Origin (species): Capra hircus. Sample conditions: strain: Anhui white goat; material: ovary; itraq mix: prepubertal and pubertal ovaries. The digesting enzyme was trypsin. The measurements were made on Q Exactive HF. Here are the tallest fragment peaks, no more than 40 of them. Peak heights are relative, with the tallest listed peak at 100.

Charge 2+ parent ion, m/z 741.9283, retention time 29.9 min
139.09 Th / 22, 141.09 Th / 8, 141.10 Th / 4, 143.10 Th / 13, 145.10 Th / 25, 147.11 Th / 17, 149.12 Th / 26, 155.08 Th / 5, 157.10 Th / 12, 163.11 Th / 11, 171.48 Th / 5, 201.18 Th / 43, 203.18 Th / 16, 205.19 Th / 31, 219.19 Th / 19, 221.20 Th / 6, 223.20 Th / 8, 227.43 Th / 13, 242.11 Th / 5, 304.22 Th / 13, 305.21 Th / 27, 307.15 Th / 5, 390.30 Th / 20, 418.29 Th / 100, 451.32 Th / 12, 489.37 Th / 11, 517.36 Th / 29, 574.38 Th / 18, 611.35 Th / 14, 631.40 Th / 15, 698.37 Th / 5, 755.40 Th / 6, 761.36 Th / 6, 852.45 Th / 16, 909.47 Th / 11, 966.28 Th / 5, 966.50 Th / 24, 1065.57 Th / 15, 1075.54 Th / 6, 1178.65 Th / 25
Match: (itraq8)-LVGGPGSC(cam)K(itraq8) (prob. 0.99)
Modified residues: an iTRAQ 8-plex tag on the N-terminus, carbamidomethylation on C8 and an iTRAQ 8-plex tag on K9; Elemental formula: C50[13C]14H111N17[15N]2O18S; Calculated mass: 1481.8486 Da; Explained intensity: 51%; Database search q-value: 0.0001; From protein: SRCR domain-containing protein (A0A452EPW9); Location: 133-141; Organism: Capra hircus; Observed mass: 1481.842 Da
Identified fragments: 155.08: internal GP, 157.10: internal VG, 242.11: internal PGS, 305.21: intact tag, 390.30: a1, 418.29: b1, 451.32: y1, 489.37: a2, 517.36: b2, 574.38: b3, 611.35: y2, 631.40: b4, 698.37: y3, 755.40: y4, 852.45: y5, 909.47: y6, 966.50: y7, 1065.57: y8